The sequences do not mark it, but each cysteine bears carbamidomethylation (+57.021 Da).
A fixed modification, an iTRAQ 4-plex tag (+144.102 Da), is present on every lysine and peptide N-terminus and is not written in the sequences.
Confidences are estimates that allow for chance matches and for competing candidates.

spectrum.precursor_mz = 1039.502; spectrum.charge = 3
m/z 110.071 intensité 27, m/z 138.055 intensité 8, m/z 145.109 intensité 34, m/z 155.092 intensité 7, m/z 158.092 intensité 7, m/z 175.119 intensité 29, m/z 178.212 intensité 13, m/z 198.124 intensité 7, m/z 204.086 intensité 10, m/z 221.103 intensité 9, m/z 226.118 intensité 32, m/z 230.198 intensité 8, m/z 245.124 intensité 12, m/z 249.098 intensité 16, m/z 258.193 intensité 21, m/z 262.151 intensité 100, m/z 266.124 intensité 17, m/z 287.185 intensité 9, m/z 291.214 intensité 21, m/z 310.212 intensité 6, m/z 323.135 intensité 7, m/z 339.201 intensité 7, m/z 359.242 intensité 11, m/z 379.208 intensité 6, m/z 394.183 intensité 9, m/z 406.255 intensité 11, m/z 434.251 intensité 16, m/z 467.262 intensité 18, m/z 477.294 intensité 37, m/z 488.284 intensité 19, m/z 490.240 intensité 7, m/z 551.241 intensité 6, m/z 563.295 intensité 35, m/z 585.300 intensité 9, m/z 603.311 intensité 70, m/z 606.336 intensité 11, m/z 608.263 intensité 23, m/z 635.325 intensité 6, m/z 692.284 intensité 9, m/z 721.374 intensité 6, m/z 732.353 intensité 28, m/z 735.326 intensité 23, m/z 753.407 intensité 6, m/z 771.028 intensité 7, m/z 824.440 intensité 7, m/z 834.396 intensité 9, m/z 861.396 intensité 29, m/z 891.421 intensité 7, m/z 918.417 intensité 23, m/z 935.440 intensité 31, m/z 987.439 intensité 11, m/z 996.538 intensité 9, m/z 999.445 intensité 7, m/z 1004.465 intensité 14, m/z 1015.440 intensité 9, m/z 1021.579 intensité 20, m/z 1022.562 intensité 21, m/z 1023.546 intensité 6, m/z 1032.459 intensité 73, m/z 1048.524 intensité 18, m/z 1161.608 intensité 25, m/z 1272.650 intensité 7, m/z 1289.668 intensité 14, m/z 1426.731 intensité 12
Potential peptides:
  LTEDEEGNPQLQQHQLITVTM[Oxidation]SSDSR: very likely, 90%
Mods: oxidation on M21 | Monoisotopic mass: 3115.4850 Da | Bonds covered: 12 of 25 | Source protein: Pyruvate dehydrogenase protein X component, mitochondrial (Pdhx, Q8BKZ9) | Position in protein: 451-476 | Protein's organism: Mus musculus
Annotation: {"y2+": 262.15, "b8+": 1032.46, "b4+": 603.31, "cleaved tag": 145.11, "internal PQ": 226.12, "y9-CH4SO+": 935.44, "b6+": 861.40, "y1+": 175.12, "b5+": 732.35, "imm(H)": 110.07, "y11-CH4SO+": 1161.61, "b7+": 918.42, "y7-CH4SO+": 735.33, "b1+": 258.19, "b3+": 488.28, "y10-CH4SO+": 1048.52, "internal PQLQ": 467.26, "internal QH": 266.12, "a8+": 1004.47, "y12-CH4SO+": 1289.67, "y2-NH3+": 245.12, "y13-CH4SO+": 1426.73, "b2+": 359.24, "internal QQH": 394.18, "b4-H2O+": 585.30, "b8-NH3+": 1015.44, "y8-CH4SO+": 834.40, "a1+": 230.20, "y1-NH3+": 158.09, "internal PQL": 339.20, "y9+": 999.45, "internal PQ-CO": 198.12, "y5+": 551.24, "internal HQL": 379.21}

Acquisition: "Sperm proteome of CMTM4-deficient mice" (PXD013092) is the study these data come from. The sample comes from Mus musculus. The proteins underwent trypsin digestion. Analysis was carried out on Q Exactive.